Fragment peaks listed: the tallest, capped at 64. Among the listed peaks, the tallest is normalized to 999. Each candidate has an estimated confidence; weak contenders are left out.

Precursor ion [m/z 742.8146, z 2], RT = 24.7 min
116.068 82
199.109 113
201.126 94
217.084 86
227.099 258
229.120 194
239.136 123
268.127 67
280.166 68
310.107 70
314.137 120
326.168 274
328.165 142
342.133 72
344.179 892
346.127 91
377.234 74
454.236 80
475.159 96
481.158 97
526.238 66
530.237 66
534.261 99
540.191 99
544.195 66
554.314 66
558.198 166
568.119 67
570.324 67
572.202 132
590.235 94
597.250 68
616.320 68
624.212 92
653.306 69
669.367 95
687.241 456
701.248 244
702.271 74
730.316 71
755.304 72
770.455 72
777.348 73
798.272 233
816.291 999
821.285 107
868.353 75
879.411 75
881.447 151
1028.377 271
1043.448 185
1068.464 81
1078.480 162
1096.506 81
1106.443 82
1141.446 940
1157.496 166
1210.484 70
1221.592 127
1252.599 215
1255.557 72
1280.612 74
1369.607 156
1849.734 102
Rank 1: DPESEEEPDLPEV
Confidence: 99%
Chemical formula: C62H93N13O29
Bonds covered: 7 of 12
Stretches of unproven order: P2-E3, S4-E5, P8-D9, P11-V13
Assignments:
- 199.109: int. PE-CO
- 217.084: int. ES
- 227.099: int. PE
- 229.120: y2-H2O
- 314.137: a3
- 326.168: y3-H2O
- 342.133: b3
- 344.179: y3
- 346.127: int. ESE
- 540.191: b5-H2O
- 558.198: b5
- 669.367: y6
- 687.241: b6
- 798.272: b7-H2O
- 816.291: b7
- 1028.377: b9
- 1141.446: b10
- 1369.607: y12

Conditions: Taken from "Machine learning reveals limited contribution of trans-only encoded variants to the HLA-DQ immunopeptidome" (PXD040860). The sample was taken from Homo sapiens. Conditions of this sample: run type: fraction series; strain: IHW09093; material: HLA-homozygous B lymphoblastoid cells; medium: RPMI with 15% fetal bovine serum and sodium pyruvate; extract: HLA-DQ-bound peptides (SPVL3 antibody affinity eluate); fraction: RP-HPLC fraction 21. The peptides under study were measured in the absence of a protease digestion step. The data come from TripleTOF 5600.